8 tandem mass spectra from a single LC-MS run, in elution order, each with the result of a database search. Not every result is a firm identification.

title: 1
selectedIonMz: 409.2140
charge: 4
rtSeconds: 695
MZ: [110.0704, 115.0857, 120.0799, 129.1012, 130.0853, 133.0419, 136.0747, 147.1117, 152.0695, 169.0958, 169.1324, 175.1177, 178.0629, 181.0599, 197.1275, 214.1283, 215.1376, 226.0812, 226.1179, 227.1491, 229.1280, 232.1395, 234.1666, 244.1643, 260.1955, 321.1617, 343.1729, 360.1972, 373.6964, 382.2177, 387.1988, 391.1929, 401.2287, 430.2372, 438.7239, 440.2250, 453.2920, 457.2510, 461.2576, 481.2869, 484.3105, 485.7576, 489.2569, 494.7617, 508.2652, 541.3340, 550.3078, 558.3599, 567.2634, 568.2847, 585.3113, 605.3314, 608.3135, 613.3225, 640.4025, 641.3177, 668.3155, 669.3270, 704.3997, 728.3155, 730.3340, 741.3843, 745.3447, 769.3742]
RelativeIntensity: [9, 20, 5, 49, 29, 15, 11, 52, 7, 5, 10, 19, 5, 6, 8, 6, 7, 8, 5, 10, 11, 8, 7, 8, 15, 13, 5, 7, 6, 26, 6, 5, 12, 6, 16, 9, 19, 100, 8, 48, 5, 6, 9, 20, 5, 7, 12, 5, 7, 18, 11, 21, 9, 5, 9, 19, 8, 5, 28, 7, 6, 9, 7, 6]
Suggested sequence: QNPHDKNQNGQLLK
P(correct): 0.85
Other candidates: something unlisted, 0.15
Interpreted peaks: 110.0704 (Imm-H), 129.1012 (y1-H2O), 130.0853 (y1-NH3), 147.1117 (y1), 226.0812 (b2-NH3), 260.1955 (y2), 484.3105 (y4-NH3), 541.3340 (y5-NH3), 558.3599 (y5), 567.2634 (b10^2)

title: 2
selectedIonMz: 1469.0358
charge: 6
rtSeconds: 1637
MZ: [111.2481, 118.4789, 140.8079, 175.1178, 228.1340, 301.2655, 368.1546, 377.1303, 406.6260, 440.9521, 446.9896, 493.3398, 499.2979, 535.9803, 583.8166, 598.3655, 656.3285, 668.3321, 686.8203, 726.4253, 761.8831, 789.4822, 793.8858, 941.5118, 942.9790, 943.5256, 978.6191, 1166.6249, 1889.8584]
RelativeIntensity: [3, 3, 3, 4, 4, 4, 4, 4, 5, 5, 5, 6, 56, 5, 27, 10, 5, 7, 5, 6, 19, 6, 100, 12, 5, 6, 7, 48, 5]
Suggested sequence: none found

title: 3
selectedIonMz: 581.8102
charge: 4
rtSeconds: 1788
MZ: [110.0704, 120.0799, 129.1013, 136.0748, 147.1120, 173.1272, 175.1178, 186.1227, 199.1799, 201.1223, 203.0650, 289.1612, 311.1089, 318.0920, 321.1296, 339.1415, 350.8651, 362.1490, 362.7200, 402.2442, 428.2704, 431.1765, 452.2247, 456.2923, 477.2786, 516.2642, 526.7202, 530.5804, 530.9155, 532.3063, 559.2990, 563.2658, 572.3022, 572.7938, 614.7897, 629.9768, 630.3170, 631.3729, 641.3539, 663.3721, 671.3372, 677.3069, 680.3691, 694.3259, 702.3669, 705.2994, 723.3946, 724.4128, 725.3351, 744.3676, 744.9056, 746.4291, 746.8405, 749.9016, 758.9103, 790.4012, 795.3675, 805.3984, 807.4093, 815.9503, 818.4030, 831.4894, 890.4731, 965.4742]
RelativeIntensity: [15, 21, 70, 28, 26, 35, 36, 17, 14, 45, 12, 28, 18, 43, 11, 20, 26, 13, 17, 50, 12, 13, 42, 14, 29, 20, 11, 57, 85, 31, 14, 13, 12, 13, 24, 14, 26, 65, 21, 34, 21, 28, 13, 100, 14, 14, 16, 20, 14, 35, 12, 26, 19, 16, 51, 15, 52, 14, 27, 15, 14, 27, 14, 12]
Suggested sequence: TEAVAR[Methyl]LKSM[Oxidation]NKSAINQYNR
P(correct): 0.40
Other candidates: TEAVARLK[Methyl]SM[Oxidation]NKSAINQYNR, 0.35; TEAVARLKSM[Oxidation]NK[Methyl]SAINQYNR, 0.10; something unlisted, 0.15
These differ only in where the modification sits.
Interpreted peaks for the first candidate: 136.0748 (Imm-Y), 175.1178 (y1), 289.1612 (y2), 452.2247 (y3), 477.2786 (b9-NH3^2), 559.2990 (b10^2), 680.3691 (b12^2), 694.3259 (y5), 807.4093 (y6), 815.9503 (b15^2), 965.4742 (y8)

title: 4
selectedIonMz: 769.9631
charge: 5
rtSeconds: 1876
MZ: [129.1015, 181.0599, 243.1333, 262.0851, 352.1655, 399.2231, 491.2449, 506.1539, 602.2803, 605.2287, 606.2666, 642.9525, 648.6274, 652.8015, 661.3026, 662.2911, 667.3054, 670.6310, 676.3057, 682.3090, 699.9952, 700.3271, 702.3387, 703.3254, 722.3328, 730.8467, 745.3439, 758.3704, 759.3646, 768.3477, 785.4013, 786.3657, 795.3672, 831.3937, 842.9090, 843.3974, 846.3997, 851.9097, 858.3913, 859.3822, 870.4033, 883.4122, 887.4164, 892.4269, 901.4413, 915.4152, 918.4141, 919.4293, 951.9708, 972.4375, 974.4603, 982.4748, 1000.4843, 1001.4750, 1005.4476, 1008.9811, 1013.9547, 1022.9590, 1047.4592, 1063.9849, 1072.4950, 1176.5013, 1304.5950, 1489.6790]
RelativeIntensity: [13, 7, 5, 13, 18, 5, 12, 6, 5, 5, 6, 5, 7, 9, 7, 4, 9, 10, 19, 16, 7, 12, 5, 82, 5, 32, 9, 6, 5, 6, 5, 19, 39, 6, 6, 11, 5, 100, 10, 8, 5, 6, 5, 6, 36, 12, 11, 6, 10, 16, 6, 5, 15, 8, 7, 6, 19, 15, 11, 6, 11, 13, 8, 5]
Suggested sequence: NM[Oxidation]EDVKIQKEEEPENNTVIEGVKEESQPDENTK
P(correct): 0.99
Interpreted peaks: 129.1015 (y1-H2O), 243.1333 (int(IE)), 262.0851 (b2), 352.1655 (y6^2), 399.2231 (int(VIEG)), 491.2449 (y4), 506.1539 (b4), 605.2287 (b5), 606.2666 (y5), 648.6274 (b16^3), 652.8015 (y11^2), 682.3090 (b17^3), 702.3387 (y12^2), 703.3254 (y6), 722.3328 (y13-NH3^2), 730.8467 (y13^2), 745.3439 (b12^2), 786.3657 (y21^3), 795.3672 (y14^2), 842.9090 (y15-H2O^2), 843.3974 (y15-NH3^2), 846.3997 (b7), 851.9097 (y15^2), 858.3913 (b14^2), 901.4413 (y16^2), 915.4152 (b15^2), 918.4141 (y8), 951.9708 (y17^2), 972.4375 (b16^2), 974.4603 (b8), 1000.4843 (y18-NH3^2), 1008.9811 (y18^2), 1013.9547 (b17-H2O^2), 1022.9590 (b17^2), 1047.4592 (y9), 1063.9849 (b18-NH3^2), 1072.4950 (b18^2), 1176.5013 (y10), 1304.5950 (y11), 1489.6790 (b12)

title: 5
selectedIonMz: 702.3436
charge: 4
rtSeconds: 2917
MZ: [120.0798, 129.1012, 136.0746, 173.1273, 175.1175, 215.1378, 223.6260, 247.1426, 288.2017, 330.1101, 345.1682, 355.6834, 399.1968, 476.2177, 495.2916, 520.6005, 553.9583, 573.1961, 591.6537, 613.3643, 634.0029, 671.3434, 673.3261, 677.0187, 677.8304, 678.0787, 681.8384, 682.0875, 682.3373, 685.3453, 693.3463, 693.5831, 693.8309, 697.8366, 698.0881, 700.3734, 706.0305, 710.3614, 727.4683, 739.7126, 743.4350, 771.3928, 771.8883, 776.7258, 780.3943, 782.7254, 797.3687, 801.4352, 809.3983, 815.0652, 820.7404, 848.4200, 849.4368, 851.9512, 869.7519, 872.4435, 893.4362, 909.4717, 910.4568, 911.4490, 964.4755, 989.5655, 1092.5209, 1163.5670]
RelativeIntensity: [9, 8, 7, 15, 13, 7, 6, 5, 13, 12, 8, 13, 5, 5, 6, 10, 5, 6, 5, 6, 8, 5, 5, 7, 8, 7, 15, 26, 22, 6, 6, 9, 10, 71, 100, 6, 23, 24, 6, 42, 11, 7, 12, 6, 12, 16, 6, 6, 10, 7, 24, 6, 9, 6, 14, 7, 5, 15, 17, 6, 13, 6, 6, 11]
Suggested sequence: QAM[Oxidation]NETSEQLVPIRLEFDQDRDR
P(correct): 0.95
Interpreted peaks: 120.0798 (Imm-F), 175.1175 (y1), 223.6260 (y3^2), 330.1101 (b3-NH3), 345.1682 (y5^2), 476.2177 (y7^2), 520.6005 (y12^3), 573.1961 (b5-NH3), 634.0029 (y15^3), 677.0187 (y16^3), 697.8366 (parent-H2O^4), 698.0881 (parent-NH3^4), 706.0305 (y17^3), 739.7126 (y18^3), 771.3928 (y12-H2O^2), 771.8883 (y12-NH3^2), 780.3943 (y12^2), 782.7254 (y19^3), 820.7404 (y20^3), 869.7519 (y21^3), 893.4362 (y22^3)

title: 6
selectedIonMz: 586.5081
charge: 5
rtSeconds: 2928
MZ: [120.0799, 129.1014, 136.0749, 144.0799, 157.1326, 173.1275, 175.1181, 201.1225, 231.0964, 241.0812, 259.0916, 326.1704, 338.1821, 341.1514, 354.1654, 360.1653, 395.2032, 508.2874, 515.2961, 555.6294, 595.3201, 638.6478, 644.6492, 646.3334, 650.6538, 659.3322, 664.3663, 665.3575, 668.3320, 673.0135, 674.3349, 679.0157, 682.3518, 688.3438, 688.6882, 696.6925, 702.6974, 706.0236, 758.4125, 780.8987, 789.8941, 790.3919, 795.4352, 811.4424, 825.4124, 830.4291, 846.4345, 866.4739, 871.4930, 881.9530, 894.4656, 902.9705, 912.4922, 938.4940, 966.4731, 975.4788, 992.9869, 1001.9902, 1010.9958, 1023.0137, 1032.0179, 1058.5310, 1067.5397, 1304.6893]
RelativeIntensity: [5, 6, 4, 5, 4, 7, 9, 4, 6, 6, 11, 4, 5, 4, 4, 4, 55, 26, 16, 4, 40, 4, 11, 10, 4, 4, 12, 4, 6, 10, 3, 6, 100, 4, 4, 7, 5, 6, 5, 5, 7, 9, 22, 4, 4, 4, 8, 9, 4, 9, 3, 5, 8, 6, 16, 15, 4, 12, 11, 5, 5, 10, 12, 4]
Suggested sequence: EEISDQKPIEHIKEGSEIAISSLGYR
P(correct): 0.90
Interpreted peaks: 136.0749 (Imm-Y), 173.1275 (int(IS-CO)), 175.1181 (y1), 201.1225 (int(IS)), 231.0964 (a2), 241.0812 (b2-H2O), 259.0916 (b2), 338.1821 (y2), 354.1654 (b3-H2O), 395.2032 (y3), 508.2874 (y4), 595.3201 (y5), 650.6538 (b17^3), 682.3518 (y6), 688.3438 (b18^3), 795.4352 (y7), 866.4739 (y8), 966.4731 (b17-H2O^2), 975.4788 (b17^2), 1023.0137 (b18-H2O^2), 1032.0179 (b18^2), 1058.5310 (b19-H2O^2), 1067.5397 (b19^2)

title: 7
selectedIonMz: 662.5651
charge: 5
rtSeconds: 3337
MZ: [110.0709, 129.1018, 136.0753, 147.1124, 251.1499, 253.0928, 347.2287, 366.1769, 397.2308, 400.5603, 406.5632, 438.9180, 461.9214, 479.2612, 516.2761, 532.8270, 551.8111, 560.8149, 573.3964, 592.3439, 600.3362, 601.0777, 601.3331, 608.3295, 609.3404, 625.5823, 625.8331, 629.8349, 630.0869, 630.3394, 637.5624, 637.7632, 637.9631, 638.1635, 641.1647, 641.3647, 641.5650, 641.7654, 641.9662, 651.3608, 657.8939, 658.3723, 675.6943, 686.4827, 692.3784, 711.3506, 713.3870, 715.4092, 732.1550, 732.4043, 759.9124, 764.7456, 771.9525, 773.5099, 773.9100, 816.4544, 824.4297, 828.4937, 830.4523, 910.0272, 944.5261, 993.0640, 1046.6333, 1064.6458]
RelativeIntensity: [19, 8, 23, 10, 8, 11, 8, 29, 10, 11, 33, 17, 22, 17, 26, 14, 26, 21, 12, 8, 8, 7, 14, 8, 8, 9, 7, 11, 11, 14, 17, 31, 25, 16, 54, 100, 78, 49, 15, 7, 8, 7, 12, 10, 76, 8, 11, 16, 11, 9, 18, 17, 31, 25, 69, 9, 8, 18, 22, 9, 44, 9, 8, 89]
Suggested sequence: no confident match

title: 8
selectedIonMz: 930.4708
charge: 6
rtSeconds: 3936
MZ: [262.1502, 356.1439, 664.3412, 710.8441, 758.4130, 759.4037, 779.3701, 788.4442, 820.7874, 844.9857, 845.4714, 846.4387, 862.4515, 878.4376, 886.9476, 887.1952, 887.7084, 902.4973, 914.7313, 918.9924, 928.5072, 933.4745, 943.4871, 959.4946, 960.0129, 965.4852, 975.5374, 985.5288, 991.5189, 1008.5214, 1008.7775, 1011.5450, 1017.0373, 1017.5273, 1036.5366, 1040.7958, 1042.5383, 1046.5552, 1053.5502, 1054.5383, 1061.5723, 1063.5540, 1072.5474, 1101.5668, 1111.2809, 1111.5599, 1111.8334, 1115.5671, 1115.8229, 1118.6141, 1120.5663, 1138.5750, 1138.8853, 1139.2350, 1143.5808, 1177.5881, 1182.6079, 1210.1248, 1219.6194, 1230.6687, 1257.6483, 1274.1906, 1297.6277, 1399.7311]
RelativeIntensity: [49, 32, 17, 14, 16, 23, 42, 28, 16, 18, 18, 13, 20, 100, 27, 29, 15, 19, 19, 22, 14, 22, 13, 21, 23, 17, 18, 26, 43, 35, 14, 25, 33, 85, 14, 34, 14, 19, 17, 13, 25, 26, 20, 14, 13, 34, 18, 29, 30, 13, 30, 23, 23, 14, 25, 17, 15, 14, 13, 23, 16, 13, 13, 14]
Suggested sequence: no reliable match

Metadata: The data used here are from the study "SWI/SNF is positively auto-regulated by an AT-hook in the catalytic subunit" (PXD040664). The sample is from Saccharomyces cerevisiae. The sample: material: purified SWI/SNF complex bound to nucleosomes; treatment: BS3 crosslinking; dose: 115 uM BS3; time: 2 h crosslinking. Cleavage enzyme: trypsin. These are HCD spectra acquired on LTQ Orbitrap Elite.